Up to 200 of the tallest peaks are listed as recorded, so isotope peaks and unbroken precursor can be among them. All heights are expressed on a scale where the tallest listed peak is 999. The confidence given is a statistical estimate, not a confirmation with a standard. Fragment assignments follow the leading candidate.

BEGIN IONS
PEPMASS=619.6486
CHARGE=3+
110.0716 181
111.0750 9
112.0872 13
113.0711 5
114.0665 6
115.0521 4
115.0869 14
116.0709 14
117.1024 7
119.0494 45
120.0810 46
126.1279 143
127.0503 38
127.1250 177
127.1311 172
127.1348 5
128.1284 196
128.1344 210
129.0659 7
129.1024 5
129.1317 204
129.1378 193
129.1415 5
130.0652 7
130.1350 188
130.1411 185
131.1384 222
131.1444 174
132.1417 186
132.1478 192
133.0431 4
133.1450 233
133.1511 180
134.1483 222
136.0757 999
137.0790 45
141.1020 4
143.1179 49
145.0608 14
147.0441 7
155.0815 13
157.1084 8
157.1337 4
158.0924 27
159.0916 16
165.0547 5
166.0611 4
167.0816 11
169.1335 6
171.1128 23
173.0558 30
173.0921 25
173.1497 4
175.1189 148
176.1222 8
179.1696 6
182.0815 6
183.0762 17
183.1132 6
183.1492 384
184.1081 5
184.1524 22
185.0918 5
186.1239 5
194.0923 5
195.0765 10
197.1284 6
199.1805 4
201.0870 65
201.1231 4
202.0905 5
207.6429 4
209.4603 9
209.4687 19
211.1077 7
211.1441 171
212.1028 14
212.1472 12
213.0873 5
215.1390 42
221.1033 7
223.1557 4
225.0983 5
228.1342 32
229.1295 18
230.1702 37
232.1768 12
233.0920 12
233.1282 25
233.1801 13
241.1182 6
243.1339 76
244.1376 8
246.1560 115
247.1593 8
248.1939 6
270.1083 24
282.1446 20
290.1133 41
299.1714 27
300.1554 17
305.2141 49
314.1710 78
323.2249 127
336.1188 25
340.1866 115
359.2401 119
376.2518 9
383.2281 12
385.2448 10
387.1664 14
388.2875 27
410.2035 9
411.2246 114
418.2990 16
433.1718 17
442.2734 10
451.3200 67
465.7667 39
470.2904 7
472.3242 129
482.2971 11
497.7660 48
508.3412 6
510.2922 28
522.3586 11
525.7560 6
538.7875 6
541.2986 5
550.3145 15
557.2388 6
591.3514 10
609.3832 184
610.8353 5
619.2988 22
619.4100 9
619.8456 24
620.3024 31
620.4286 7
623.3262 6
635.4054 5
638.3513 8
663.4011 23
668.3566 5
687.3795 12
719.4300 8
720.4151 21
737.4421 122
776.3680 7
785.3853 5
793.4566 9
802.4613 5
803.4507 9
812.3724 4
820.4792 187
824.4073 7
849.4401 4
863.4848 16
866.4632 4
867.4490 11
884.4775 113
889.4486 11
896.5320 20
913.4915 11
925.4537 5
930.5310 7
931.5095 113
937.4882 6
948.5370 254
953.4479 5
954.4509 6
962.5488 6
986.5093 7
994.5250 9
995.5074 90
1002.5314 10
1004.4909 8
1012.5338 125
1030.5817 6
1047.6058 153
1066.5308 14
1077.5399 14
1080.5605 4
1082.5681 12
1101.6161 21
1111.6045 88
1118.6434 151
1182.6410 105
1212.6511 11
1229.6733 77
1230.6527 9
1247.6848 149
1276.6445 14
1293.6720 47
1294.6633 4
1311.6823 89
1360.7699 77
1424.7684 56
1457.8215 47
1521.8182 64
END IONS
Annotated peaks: Imm-Y (136.0757), internal PL-CO (183.1492), y8-CH4SO (948.5370), reporter (133.1450), reporter (134.1483), reporter (131.1384), reporter (128.1344), reporter (129.1317), reporter (128.1284), reporter (129.1378), reporter (132.1478), reporter (130.1350), y7-CH4SO (820.4792), reporter (132.1417), reporter (130.1411), y5 (609.3832), Imm-H (110.0716), reporter (133.1511), reporter (127.1250), reporter (131.1444), reporter (127.1311), internal PL (211.1441), y9-CH4SO (1047.6058), y10-CH4SO (1118.6434), y11-CH4SO (1247.6848), y1 (175.1189), reporter (126.1279), y4 (472.3242), y8 (1012.5338), y6 (737.4421), y3 (359.2401), internal PLE (340.1866), y2 (246.1560), internal PLEA (411.2246), y7 (884.4775), y10 (1182.6410), y8-NH3 (995.5074), y11 (1311.6823), y9 (1111.6045), internal LEA (314.1710), y12-CH4SO (1360.7699), internal LE (243.1339), internal EA (201.0870), y13 (1521.8182), y12 (1424.7684), internal AV-CO (143.1179), y11-H2O (1293.6720), y13-CH4SO (1457.8215), Imm-Y isotope (137.0790), internal LE-CO (215.1390), internal VQ (228.1342), b2 (173.0558), internal PLEAV (510.2922), internal AVQ (299.1714), y1-NH3 (158.0924), b3 (336.1188), internal EA-CO (173.0921), internal AV (171.1128), internal PL-CO isotope (184.1524), y6-NH3 (720.4151), internal EAV-H2O (282.1446), y2-NH3 (229.1295), internal EA-H2O (183.0762), internal EAV (300.1554), b4 (433.1718), a2 (145.0608), Imm-R-NH3 (112.0872), internal PL isotope (212.1472), y7-NH3 (867.4490), Imm-H isotope (111.0750), internal PLEAVQ (638.3513), y2 isotope (247.1593), y1-H2O (157.1084), y1 isotope (176.1222), internal LE isotope (244.1376), internal EA isotope (202.0905), reporter (127.1348), reporter (129.1415)
Candidate peptides:
* GDYPLEAVQM(ox)QHLIAR, probability 99%
Modified residues: oxidation on M10
Monoisotopic mass: 1855.9251 Da
Share of listed intensity explained: 83%
Cleavages seen: 14 of 15
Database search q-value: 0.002
Protein match: Pyruvate kinase (PKM, A0A9F2Q4F9)
Residues: 363-378
Precursor neutral mass: 1855.924 Da
Order taken from the database: G1-D2

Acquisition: The biological source of the sample is Python bivittatus. Sample conditions: material: heart ventricle tissue; mixed: pooled feeding timepoints (TMT multiplex). Protease for the digest: trypsin. Instrument: Q Exactive HF-X. Processing: isotope clusters collapsed and converted to charge 1; other peaks left as measured.